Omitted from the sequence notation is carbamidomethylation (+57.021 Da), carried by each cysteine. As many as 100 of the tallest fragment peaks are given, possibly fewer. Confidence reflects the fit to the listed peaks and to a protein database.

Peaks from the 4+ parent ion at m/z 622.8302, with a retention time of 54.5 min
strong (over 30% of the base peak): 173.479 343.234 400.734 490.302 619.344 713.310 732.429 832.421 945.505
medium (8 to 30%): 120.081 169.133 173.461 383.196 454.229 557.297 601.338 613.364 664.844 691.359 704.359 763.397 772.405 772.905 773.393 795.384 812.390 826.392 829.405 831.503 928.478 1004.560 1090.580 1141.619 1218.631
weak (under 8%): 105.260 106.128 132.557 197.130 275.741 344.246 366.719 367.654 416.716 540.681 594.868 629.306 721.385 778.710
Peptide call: KPTETFQLPVEGAGSDVLEFPVK [0.99]
Modified residues: none
Formula: C114H178N26O36
Theoretical neutral mass: 2487.2897 Da
Precursor error: +0.8 ppm
Matched intensity: 68%
Species: Schizosaccharomyces japonicus
Observed mass: 2487.292 Da
Residues the ladder does not order: K1-T5, P9-V10, G12-A13, G14-D16, P21-K23
Peak annotations: immonium F 120.081; internal PV-CO 169.133; internal PV 197.130; y3+ 343.234; y6++ 366.719; internal PVEG 383.196; b7++ 416.716; internal PVEGA 454.229; y4+ 490.302; b5+ 557.297; y5-H2O+ 601.338; y5+ 619.344; b13-NH3++ 691.359; b6+ 704.359; y6+ 732.429; y15-H2O++ 763.397; y15++ 772.405; y15++ isotope 772.905; b16++ 829.405; y7+ 831.503; b7+ 832.421; b8-NH3+ 928.478; b8+ 945.505; y10+ 1090.580; b10+ 1141.619; y12+ 1218.631

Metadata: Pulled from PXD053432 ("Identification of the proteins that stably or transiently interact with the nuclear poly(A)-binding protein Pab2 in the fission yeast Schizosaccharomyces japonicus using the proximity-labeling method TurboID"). organism=Schizosaccharomyces japonicus. Conditions of this sample: material: vegetative cells; genotype: Pab2-TurboID fusion; treatment: bait: Pab2-TurboID proximity labeling; extract: streptavidin enrichment of biotinylated proteins. Protease for the digest: trypsin. MS instrument: Orbitrap Fusion | fragmentation: HCD.